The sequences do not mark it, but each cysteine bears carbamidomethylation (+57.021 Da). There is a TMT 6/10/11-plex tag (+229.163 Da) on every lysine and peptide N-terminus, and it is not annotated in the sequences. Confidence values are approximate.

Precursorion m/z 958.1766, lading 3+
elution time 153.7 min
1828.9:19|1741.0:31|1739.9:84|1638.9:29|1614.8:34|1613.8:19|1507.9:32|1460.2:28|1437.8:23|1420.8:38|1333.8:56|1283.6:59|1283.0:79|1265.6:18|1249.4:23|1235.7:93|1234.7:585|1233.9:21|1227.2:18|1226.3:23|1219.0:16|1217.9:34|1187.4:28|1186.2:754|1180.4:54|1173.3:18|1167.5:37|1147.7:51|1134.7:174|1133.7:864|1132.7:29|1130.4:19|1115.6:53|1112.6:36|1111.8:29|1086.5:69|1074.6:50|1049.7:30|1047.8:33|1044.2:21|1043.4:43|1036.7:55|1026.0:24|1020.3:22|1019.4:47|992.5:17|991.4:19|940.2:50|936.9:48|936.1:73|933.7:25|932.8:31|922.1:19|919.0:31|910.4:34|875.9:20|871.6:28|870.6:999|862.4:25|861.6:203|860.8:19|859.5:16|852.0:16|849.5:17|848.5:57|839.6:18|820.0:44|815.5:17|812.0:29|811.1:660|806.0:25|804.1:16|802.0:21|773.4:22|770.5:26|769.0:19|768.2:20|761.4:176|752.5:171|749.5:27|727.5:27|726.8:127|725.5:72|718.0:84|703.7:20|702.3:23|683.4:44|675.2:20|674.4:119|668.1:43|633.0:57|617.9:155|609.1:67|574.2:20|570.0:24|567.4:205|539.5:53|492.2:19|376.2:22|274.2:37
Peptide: HPDAVVETSSLSSVTPPDVWYK (near certain, 99%)
Calculated monoisotopic mass: 2871.5060 Da
Matched intensity: 65%
Source protein: Protein strawberry notch homolog 1 (SBNO1, A3KN83)
Residues: 256-277
Taxon: Homo sapiens
Neutral mass: 2871.508 Da
Order taken from the database: H1-V5, E7-S10, P17-V19
Peak assignments: 376.2 y1, 539.5 y2, 567.4 y7++, 617.9 y8++ or b10-H2O++, 674.4 b11-H2O++, 683.4 b11++, 718.0 b12-H2O++, 725.5 y3, 726.8 b12++, 749.5 b5, 761.4 b13-H2O++, 770.5 b13++, 811.1 y12++, 820.0 b14++, 848.5 b6, 849.5 b6 13C, 861.6 b15-H2O++, 870.6 b15++, 919.0 b16++, 1036.7 y6, 1074.6 b19++, 1115.6 y7-H2O, 1133.7 y7, 1134.7 y7 13C, 1167.5 b20++, 1234.7 y8, 1235.7 y8 13C, 1249.4 b21++, 1333.8 y9, 1420.8 y10, 1507.9 y11, 1638.9 b14, 1739.9 b15, 1741.0 b15 13C

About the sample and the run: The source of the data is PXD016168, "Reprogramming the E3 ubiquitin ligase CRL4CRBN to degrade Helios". The sample analysed here came from Homo sapiens. Experimental condition: run type: fraction series; strain: Jurkat; material: cells; health: T-cell acute lymphoblastic leukemia cell line; time: 4 hours; tmt channels: vehicle (DMSO) x3, ALV1 1 µM, ALV2 1 µM; fraction: 22. Peptides were generated by digestion with trypsin. The spectra come from Orbitrap Fusion Lumos, and fragmentation was by CID. MS2 resolution: low (0.5 m/z tolerance).